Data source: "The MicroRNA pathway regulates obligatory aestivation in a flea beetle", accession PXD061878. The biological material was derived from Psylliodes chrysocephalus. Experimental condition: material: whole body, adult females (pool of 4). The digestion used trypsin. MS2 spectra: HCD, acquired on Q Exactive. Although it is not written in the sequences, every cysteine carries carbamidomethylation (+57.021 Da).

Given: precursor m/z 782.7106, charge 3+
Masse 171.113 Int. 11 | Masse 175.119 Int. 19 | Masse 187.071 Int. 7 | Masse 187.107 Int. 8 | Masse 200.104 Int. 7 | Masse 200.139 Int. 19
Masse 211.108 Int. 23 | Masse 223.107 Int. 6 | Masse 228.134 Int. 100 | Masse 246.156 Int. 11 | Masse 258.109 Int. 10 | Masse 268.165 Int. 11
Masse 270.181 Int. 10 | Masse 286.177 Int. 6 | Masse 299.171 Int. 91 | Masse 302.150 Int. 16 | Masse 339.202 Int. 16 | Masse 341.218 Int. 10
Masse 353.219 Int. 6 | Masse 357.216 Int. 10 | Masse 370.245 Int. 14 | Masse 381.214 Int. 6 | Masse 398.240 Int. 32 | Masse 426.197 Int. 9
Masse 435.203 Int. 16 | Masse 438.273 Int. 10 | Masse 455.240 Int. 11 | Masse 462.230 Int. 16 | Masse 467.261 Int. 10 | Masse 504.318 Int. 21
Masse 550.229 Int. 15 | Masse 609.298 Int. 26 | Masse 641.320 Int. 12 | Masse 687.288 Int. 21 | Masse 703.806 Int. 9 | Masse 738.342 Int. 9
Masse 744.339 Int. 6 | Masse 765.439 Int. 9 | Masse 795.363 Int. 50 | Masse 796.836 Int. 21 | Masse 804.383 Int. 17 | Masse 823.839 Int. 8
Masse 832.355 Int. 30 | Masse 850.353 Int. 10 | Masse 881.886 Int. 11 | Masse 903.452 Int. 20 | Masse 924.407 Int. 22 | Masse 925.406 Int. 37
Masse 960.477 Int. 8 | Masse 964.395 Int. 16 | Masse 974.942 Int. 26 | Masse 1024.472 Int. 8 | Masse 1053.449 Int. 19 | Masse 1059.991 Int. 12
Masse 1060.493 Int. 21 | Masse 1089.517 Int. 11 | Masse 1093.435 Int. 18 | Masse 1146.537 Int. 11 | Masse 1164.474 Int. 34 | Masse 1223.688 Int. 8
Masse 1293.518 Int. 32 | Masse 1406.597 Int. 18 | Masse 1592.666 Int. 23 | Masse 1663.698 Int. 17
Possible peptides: {"VQAVVSVAGELEAENYHDMER": 0.90}
Modified residues: none | Chemical formula: C99H156N28O36S | Monoisotopic mass: 2345.0958 Da | Precursor mass error: +6.0 ppm | Share of listed intensity explained: 68% | Taxon: Psylliodes chrysocephalus | Precursor neutral mass: 2345.110 Da
Peaks accounted for: 171.113 (int(AV)), 175.119 (y1), 187.071 (int(GE)), 187.107 (int(VS)), 200.104 (int(QA)), 200.139 (a2), 211.108 (b2-NH3), 228.134 (b2), 258.109 (int(AGE)), 268.165 (int(VVS-H2O)), 270.181 (int(AVV)), 286.177 (int(VVS)), 299.171 (b3), 357.216 (int(AVVS)), 370.245 (a4), 381.214 (b4-NH3), 398.240 (b4), 435.203 (y3), 550.229 (y4), 687.288 (y5), 703.806 (y11++), 796.836 (y13++), 823.839 (y14-NH3++), 832.355 (y14++), 850.353 (y6), 881.886 (y15++), 925.406 (y16++), 964.395 (y7), 974.942 (y17++), 1024.472 (y18++), 1059.991 (y19++), 1060.493 (y19++ isotope), 1093.435 (y8), 1164.474 (y9), 1293.518 (y10), 1406.597 (y11), 1592.666 (y13), 1663.698 (y14)